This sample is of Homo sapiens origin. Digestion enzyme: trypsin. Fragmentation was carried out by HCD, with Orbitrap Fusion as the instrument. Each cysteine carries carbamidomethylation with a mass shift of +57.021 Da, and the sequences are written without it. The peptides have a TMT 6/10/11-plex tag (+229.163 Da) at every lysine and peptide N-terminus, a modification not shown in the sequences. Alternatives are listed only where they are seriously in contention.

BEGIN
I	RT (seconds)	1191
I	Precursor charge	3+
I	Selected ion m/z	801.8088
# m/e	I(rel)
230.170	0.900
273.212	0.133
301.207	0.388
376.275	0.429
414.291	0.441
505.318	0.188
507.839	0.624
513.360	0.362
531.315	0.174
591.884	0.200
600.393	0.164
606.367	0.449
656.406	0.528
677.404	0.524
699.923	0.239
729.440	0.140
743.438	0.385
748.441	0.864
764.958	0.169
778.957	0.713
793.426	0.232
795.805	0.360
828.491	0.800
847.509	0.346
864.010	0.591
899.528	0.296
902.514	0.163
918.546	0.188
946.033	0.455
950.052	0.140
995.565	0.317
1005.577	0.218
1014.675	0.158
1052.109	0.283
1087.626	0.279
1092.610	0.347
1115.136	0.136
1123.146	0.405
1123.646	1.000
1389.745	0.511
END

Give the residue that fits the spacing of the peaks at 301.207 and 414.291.
The residue mass of leucine or isoleucine (L/I) is 113.084, which matches the gap of 113.084.

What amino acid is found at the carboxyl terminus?
Lysine, K.

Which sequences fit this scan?
ALVSGKPAESSAVAATEK
Chance of being right: 0.99

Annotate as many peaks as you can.
  230.170 whole tag
  273.212 a(1)
  301.207 b(1)
  376.275 y(1)
  414.291 b(2)
  505.318 y(2)
  507.839 b(6)^2
  513.360 b(3)
  591.884 b(8)^2
  600.393 b(4)
  606.367 y(3)
  656.406 b(9)^2
  677.404 y(4)
  699.923 b(10)^2
  743.438 b(11)^2
  748.441 y(5)
  778.957 b(12)^2
  795.805 p-H2O^3
  828.491 b(13)^2
  847.509 y(6)
  864.010 b(14)^2
  899.528 b(15)^2
  902.514 y(14)^2
  918.546 y(7)
  946.033 y(15)^2
  950.052 b(16)^2
  995.565 y(16)^2
  1005.577 y(8)
  1014.675 b(6)
  1052.109 y(17)^2
  1092.610 y(9)
  1389.745 y(12)